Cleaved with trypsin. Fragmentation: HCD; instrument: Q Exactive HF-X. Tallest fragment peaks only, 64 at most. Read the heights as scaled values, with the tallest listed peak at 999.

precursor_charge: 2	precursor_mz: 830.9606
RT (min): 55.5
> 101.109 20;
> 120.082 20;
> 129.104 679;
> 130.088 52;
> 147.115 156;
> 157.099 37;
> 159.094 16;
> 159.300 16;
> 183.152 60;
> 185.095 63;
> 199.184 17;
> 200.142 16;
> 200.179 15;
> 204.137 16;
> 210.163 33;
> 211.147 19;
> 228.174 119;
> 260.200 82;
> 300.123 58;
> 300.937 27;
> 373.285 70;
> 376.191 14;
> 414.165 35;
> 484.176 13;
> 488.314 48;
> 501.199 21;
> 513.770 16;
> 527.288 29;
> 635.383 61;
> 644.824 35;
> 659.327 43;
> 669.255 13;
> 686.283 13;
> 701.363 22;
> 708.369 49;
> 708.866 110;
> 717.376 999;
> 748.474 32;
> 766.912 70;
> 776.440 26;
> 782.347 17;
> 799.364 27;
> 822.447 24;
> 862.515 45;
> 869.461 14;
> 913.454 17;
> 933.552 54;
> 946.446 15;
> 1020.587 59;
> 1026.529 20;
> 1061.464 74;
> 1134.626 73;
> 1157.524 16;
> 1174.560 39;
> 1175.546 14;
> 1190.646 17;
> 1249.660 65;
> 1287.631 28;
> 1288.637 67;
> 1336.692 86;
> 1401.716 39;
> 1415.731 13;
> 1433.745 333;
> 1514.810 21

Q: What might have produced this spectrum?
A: KVPSDNSANLFDLIK (prob. 0.99)

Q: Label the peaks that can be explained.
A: y1 147.115, y2 260.200, y3 373.285, y4 488.314, y5 635.383, y6 748.474, y7 862.515, y8 933.552, y9 1020.587, y10 1134.626, y11 1249.660, y12 1336.692, y13 1433.745, y13(2+) 717.376, y14(2+) 766.912, b2 228.174, b5 527.288, b9 913.454, b10 1026.529, b10(2+) 513.770, b12 1288.637, b12(2+) 644.824, b13 1401.716, b13(2+) 701.363, b14 1514.810, y1-H2O 129.104, y1-NH3 130.088, y13-H2O 1415.731, y13-H2O(2+) 708.369, y13-NH3(2+) 708.866, b2-H2O 210.163, b2-NH3 211.147, a1 101.109, a2 200.179, prec-NH3(2+) 822.447, internal PS-CO 157.099, internal PS 185.095, internal PSD 300.123, internal LFD 376.191, internal PSDN 414.165, internal PSDNS 501.199, immonium F 120.082

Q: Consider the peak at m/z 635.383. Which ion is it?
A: m/z 635.383 = y5; the last 5 residues (FDLIK), charge 1+.

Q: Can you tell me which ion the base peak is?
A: The ion at m/z 717.376 is y13(2+), corresponding to the last 13 residues (PSDNSANLFDLIK), charge 2+.